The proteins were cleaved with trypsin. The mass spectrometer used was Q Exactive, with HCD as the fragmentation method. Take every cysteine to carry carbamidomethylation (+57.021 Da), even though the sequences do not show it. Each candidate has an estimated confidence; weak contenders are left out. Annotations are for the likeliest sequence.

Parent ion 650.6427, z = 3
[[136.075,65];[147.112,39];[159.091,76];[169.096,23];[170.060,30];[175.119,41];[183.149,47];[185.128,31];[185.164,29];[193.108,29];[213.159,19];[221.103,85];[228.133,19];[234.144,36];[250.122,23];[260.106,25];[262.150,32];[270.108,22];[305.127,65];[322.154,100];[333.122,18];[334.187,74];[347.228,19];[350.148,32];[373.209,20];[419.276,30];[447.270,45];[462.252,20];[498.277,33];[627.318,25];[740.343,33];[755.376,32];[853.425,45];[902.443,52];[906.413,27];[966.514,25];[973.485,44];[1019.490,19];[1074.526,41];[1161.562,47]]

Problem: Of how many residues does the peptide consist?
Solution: It contains 17 residues.

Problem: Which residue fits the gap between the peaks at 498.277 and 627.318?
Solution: The spacing of 129.041 matches glutamate (E), whose residue mass is 129.043.

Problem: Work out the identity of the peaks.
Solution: 175.119 is y(1); 262.150 is y(2); 498.277 is y(4); 627.318 is y(5); 755.376 is y(6); 902.443 is y(7); 973.485 is y(8); 1074.526 is y(9); 1161.562 is y(10); 350.148 is b(2); 322.154 is a(2); 169.096 is PA internal; 270.108 is DGP internal; 136.075 is immonium Y; 159.091 is immonium W

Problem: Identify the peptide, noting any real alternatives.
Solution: WYVDGPASTAFQEHVSR
Chance of being right: 99%

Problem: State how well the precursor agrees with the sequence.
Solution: Against the calculated m/z of 650.6429, the error is -0.3 ppm.

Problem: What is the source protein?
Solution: Lanosterol synthase (LSS, P48449), residues 348 to 364.